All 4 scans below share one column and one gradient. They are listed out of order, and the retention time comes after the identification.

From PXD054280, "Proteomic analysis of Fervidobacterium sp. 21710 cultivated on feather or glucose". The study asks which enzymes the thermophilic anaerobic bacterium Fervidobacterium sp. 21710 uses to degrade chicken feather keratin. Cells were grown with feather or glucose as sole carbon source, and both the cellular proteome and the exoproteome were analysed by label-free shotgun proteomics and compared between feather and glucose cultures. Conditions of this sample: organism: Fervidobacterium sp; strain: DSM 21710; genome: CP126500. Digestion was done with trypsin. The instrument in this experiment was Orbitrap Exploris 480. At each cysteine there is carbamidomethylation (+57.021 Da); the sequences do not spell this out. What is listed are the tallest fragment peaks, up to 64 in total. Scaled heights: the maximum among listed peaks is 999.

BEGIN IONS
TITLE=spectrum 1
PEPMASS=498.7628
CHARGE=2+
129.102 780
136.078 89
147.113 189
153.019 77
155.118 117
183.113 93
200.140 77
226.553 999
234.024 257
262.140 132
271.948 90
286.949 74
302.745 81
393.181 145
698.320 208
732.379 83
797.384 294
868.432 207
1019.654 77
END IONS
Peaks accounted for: 147.113 is y1 | 262.140 is y2 | 393.181 is y3 | 698.320 is y6 | 797.384 is y7 | 868.432 is y8 | 200.140 is b2 | 129.102 is y1-18 | 183.113 is b2-17 | 136.078 is immonium Y
Proposed peptide: KAVAYAMDK 99%
RT (min): 16.9

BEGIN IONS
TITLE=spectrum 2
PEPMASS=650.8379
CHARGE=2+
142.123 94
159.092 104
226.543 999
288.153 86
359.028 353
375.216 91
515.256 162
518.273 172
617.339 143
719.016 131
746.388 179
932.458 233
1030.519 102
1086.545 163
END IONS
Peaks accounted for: 518.273 is y4 | 617.339 is y5 | 746.388 is y6 | 932.458 is y7 | 515.256 is y8^2+ | 1086.545 is y9 | 159.092 is immonium W
Proposed peptide: ITGPWEVNWAK 99%
RT (min): 75.1

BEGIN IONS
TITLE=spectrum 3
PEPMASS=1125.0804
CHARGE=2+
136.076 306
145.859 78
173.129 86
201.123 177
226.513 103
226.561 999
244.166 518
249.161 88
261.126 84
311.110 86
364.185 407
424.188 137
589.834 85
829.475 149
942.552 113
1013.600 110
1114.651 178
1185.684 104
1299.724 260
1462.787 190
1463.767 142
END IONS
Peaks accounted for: 244.166 is y2 | 829.475 is y9 | 942.552 is y10 | 1013.600 is y11 | 1114.651 is y12 | 1185.684 is y13 | 1299.724 is y14 | 1462.787 is y15 | 201.123 is b2 | 364.185 is b3 | 173.129 is a2 | 261.126 is internal-IM[Oxidation] | 424.188 is internal-YIM[Oxidation] | 136.076 is immonium Y
Proposed peptide: SLYIM[Oxidation]YYNATALSAAGISVPK 99%
RT (min): 89.6

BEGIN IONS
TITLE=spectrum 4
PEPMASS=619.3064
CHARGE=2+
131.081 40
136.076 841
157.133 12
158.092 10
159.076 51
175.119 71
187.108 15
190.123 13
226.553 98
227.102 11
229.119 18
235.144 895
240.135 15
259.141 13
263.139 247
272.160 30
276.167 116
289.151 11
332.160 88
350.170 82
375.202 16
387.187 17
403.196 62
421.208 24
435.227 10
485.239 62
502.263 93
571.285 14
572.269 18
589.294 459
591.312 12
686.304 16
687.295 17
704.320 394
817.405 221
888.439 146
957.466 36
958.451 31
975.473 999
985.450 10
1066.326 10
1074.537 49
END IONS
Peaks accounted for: 175.119 is y1 | 276.167 is y2 | 502.263 is y4 | 589.294 is y5 | 704.320 is y6 | 817.405 is y7 | 888.439 is y8 | 975.473 is y9 | 1074.537 is y10 | 263.139 is b2 | 350.170 is b3 | 421.208 is b4 | 158.092 is y1-17 | 259.141 is y2-17 | 485.239 is y4-17 | 571.285 is y5-18 | 572.269 is y5-17 | 686.304 is y6-18 | 687.295 is y6-17 | 957.466 is y9-18 | 958.451 is y9-17 | 332.160 is b3-18 | 403.196 is b4-18 | 235.144 is a2 | 131.081 is internal-SA-28 | 159.076 is internal-SA | 187.108 is internal-VS | 227.102 is internal-PE | 229.119 is internal-ID | 272.160 is internal-SAI | 387.187 is internal-SAID | 136.076 is immonium Y
Proposed peptide: YVSAIDSPETR 99%
RT (min): 31.4